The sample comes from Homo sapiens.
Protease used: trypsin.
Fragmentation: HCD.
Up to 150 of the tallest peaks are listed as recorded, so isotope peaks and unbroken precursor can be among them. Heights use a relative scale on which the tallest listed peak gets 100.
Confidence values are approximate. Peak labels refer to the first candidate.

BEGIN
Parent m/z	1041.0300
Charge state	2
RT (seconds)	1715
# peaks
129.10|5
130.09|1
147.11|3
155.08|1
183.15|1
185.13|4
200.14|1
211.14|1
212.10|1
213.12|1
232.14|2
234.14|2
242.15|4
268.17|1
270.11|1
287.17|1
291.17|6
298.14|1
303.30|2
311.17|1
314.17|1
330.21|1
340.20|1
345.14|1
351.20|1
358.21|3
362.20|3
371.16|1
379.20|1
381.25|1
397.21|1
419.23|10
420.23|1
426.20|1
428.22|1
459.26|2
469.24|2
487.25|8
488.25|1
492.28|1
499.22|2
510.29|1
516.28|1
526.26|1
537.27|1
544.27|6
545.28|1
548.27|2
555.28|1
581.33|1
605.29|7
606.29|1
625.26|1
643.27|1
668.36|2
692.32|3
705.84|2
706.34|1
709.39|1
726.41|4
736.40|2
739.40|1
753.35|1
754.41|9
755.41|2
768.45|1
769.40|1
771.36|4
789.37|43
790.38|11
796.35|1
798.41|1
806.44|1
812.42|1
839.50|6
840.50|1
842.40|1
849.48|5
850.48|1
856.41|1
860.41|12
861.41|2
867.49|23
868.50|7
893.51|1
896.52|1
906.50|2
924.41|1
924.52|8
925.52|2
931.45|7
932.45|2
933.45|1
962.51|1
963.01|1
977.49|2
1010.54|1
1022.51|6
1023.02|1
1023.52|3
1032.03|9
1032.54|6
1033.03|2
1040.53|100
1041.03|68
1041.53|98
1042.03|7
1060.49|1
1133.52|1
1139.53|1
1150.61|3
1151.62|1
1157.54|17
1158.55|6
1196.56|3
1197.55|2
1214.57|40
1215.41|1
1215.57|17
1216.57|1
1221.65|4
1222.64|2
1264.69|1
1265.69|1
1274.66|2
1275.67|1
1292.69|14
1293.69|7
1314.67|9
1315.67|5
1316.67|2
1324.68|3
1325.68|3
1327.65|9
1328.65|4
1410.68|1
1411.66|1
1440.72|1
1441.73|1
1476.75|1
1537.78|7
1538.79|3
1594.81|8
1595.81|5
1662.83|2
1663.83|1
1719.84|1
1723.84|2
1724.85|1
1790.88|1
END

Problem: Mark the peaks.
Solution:
129.10 y1-H2O+
130.09 y1-NH3+
147.11 y1+
155.08 int GP
183.15 int PL-CO
200.14 b2+
211.14 int PL
234.14 y2+
268.17 int GPL
287.17 b3+
291.17 y3+
298.14 int PEA
330.21 a4+
340.20 b4-H2O+
345.14 int SAEG
358.21 b4+
362.20 y4+
371.16 int PSGE
381.25 int GPLL
397.21 int EGPL
419.23 y5+
420.23 y5+ 13C
459.26 a5+
469.24 b5-H2O+
487.25 b5+
488.25 b5+ 13C
499.22 int PSGEGA
516.28 a6+
526.26 b6-H2O+
544.27 b6+
545.28 b6+ 13C
548.27 y6+
605.29 y7+
606.29 y7+ 13C
692.32 y8+
726.41 a8+
736.40 b8-H2O+
754.41 b8+
755.41 b8+ 13C
769.40 y17++
771.36 y9-H2O+
789.37 y9+
790.38 y9+ 13C
839.50 a9+
840.50 a9+ 13C
842.40 y10-H2O+
849.48 b9-H2O+
850.48 b9-H2O+ 13C
860.41 y10+
861.41 y10+ 13C
867.49 b9+
868.50 b9+ 13C
896.52 a10+
906.50 b10-H2O+
924.52 b10+
925.52 b10+ 13C
931.45 y11+
932.45 y11+ 13C
933.45 y11+ 13C2
1032.03 prec-H2O++
1032.54 prec-H2O++ 13C
1033.03 prec-H2O++ 13C2
1041.03 prec++
1041.53 prec++ 13C
1042.03 prec++ 13C2
1060.49 y12+
1139.53 y13-H2O+
1150.61 b12+
1151.62 b12+ 13C
1157.54 y13+
1158.55 y13+ 13C
1196.56 y14-H2O+
1197.55 y14-H2O+ 13C
1214.57 y14+
1215.57 y14+ 13C
1216.57 y14+ 13C2
1221.65 b13+
1222.64 b13+ 13C
1264.69 a14+
1265.69 a14+ 13C
1274.66 b14-H2O+
1275.67 b14-H2O+ 13C
1292.69 b14+
1293.69 b14+ 13C
1327.65 y15+
1328.65 y15+ 13C
1537.78 y17+
1538.79 y17+ 13C
1594.81 y18+
1595.81 y18+ 13C
1662.83 b18+
1663.83 b18+ 13C
1723.84 y19+
1724.85 y19+ 13C
1790.88 b20+

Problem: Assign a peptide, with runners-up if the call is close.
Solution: KASAEGPLLGPEAAPSGEGAGSK
Match confidence: secure

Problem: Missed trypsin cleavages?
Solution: 1: after K1.

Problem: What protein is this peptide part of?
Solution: Protein cholesin (CHLSN, Q9BRJ6), residues 21 to 43.